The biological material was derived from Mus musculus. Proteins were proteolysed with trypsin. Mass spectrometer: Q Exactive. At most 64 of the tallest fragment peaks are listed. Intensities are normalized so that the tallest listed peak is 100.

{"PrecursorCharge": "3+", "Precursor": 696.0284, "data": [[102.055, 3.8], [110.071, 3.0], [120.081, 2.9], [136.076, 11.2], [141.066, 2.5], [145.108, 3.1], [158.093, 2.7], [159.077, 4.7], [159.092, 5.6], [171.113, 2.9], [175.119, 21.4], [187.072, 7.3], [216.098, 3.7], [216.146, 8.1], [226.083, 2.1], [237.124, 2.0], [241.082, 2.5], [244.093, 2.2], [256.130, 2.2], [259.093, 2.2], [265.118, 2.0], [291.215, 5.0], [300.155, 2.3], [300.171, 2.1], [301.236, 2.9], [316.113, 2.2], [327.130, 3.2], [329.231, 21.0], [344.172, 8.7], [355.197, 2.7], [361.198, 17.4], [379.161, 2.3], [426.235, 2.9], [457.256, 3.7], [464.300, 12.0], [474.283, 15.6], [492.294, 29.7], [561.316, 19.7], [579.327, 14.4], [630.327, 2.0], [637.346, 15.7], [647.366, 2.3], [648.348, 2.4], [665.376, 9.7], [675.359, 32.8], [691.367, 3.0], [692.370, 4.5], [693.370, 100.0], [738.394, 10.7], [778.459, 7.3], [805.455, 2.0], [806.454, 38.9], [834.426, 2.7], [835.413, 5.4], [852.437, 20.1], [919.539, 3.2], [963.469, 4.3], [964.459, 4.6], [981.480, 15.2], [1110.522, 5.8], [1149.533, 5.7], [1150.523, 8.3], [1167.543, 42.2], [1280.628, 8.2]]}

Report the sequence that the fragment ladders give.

The 3+ precursor ion, m/z 696.0284, has neutral mass 2085.063 Da.

Series: y; read from: C-terminus; start: water plus a proton (19.018):
y1 175.119: +156.101 = R
y2 361.198: +186.079 = W
y3 474.283: +113.085 = L/I
y4 637.346: +163.063 = Y
y5 738.394: +101.048 = T
y6 852.437: +114.043 = N
y7 981.480: +129.043 = E
y8 1110.522: +129.042 = E
y9 1167.543: +57.021 = G
y10 1280.628: +113.085 = L/I
MH+ minus the last y ion: 805.44 = a gap (residues unknown)

For the b series, read from the N-terminus and start from a proton (1.007):
b1 216.146: +215.139 = A with the terminal +144.10
b2 329.231: +113.085 = L/I
b3 492.294: +163.063 = Y
b4 579.327: +87.033 = S
b5 693.370: +114.043 = N
b6 806.454: +113.084 = L/I
b7 919.539: +113.085 = L/I

The matched sequence, [+144.1021]-ALYSNILGEENTYLWR, has a theoretical mass of 2085.065 Da. These steps cannot tell L from I.

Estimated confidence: 0.99
Peaks accounted for: 102.055 imm E | 136.076 imm Y | 145.108 cleaved tag | 158.093 y1-NH3 | 159.077 internal-GE-CO | 159.092 imm W | 171.113 internal-LG | 175.119 y1 | 187.072 internal-GE | 216.098 internal-NT | 216.146 b1 | 226.083 internal-EN-H2O | 237.124 internal-TY-CO | 241.082 internal-EE-H2O | 244.093 internal-EN | 259.093 internal-EE | 265.118 internal-TY | 300.155 internal-LGE | 300.171 internal-LW | 301.236 a2 | 316.113 internal-GEE | 329.231 b2 | 344.172 y2-NH3 | 361.198 y2 | 379.161 internal-NTY | 457.256 y3-NH3 | 464.300 a3 | 474.283 y3 | 492.294 b3 | 561.316 b4-H2O | 579.327 b4 | 637.346 y4 | 665.376 a5 | 675.359 b5-H2O | 693.370 b5 | 738.394 y5 | 778.459 a6 | 806.454 b6 | 834.426 y6-H2O | 835.413 y6-NH3 | 852.437 y6 | 919.539 b7 | 963.469 y7-H2O | 964.459 y7-NH3 | 981.480 y7 | 1110.522 y8 | 1149.533 y9-H2O | 1150.523 y9-NH3 | 1167.543 y9 | 1280.628 y10